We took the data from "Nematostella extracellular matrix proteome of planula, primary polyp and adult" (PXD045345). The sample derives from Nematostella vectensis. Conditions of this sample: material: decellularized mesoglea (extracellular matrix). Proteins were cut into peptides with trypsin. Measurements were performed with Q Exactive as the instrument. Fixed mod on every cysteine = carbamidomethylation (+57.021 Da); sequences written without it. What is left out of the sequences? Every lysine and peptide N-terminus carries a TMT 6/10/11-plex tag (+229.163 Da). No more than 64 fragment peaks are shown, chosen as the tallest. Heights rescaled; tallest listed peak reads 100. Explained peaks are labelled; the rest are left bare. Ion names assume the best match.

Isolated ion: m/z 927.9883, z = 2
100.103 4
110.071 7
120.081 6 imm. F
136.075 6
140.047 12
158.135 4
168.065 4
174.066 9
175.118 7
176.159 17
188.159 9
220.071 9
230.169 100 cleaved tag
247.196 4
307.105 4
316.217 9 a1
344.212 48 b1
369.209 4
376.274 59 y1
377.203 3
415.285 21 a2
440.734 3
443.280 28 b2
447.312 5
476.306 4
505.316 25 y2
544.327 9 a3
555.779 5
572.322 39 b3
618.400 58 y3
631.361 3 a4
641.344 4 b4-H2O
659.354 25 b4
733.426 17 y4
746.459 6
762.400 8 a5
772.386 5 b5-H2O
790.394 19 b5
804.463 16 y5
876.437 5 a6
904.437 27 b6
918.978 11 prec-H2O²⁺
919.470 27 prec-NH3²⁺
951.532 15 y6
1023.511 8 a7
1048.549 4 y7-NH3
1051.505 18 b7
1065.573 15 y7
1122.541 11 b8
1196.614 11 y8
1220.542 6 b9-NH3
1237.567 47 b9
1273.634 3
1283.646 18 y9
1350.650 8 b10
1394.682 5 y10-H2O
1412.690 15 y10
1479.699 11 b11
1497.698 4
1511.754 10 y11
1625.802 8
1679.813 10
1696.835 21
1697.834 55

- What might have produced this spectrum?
  #1 NVESMNFADIEK [0.99]

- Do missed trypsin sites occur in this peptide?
  None present.

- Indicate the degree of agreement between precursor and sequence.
  Error +1.2 ppm vs. calculated m/z 927.9872.

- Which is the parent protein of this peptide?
  Dihydrolipoyllysine-residue succinyltransferase component of 2-oxoglutarate dehydrogenase complex, mitochondrial (NEMVEDRAFT_v1g228101, A7RIS0), residues 73 to 84 (other genes whose proteins hold it: 1).